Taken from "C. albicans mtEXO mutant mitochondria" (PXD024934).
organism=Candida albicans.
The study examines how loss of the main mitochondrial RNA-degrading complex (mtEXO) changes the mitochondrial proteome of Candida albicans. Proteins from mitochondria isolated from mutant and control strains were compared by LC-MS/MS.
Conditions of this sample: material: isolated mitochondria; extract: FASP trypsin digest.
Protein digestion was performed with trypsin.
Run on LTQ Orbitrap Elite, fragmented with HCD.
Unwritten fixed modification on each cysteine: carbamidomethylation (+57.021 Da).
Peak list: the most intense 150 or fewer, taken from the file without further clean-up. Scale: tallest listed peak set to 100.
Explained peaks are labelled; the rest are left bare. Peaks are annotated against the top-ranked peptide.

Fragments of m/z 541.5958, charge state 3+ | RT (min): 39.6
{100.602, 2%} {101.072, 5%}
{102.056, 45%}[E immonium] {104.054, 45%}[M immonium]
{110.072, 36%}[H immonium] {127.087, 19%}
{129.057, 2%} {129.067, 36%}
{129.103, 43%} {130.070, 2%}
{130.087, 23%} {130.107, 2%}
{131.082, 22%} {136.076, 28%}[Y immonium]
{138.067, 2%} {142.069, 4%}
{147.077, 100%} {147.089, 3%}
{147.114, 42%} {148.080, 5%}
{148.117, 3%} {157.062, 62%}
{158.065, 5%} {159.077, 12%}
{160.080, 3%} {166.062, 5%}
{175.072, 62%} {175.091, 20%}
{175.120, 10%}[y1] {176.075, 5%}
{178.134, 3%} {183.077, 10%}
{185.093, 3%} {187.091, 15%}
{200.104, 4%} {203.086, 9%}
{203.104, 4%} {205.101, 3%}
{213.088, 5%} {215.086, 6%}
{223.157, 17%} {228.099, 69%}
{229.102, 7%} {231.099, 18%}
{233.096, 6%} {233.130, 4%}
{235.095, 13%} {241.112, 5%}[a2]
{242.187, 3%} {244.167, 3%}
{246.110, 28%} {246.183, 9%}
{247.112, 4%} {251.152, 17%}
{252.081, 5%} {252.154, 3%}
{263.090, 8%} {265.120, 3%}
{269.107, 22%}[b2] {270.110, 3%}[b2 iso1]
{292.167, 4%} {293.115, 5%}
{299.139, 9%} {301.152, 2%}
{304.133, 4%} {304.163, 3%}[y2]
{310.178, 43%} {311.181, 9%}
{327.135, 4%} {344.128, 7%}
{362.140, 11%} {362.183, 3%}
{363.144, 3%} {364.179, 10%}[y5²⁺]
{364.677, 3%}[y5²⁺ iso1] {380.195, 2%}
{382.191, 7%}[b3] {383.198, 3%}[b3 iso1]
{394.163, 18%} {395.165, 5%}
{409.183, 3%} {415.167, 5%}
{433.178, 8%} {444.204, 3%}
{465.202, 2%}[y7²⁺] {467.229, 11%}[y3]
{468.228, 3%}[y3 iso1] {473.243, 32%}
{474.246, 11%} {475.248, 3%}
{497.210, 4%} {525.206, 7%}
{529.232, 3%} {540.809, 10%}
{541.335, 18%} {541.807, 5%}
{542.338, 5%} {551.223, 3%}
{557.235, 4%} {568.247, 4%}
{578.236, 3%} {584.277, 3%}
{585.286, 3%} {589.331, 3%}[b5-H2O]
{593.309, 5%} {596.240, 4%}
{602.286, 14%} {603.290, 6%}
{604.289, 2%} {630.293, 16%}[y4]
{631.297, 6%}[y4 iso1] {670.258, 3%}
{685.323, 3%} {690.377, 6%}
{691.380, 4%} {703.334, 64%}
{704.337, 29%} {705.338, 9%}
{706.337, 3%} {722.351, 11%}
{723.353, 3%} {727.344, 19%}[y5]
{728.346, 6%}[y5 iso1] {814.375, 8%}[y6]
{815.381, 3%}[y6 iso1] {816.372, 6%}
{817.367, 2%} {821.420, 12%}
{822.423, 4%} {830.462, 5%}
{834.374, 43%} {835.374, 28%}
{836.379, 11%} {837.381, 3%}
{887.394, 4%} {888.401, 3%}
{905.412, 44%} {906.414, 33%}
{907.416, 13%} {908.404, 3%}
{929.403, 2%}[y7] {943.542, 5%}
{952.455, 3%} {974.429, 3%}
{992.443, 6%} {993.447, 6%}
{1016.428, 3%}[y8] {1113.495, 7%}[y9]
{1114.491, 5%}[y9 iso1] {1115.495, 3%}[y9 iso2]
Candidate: MHLKPSDSPYYER (very strong)
Mods: none | Molecular formula: C72H107N19O22S | Calculated mass: 1621.7559 Da | Precursor error: +6.0 ppm | Backbone bonds with an ion: 11 of 12 | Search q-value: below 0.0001 | Protein match: AB hydrolase-1 domain-containing protein (CAALFM_C208390WA, Q59K70) | Protein's organism: Candida albicans | Observed mass: 1621.766 Da | Residues the ladder does not order: M1-H2
Probable second peptide in the scan: SSAMTEYYK (2+, m/z 540.24): 147.11 = y1; 175.07 = b2; 246.11 = b3; 310.18 = y2; 473.24 = y3; 602.29 = y4; 703.33 = y5; 834.37 = y6; 905.41 = y7; 992.44 = y8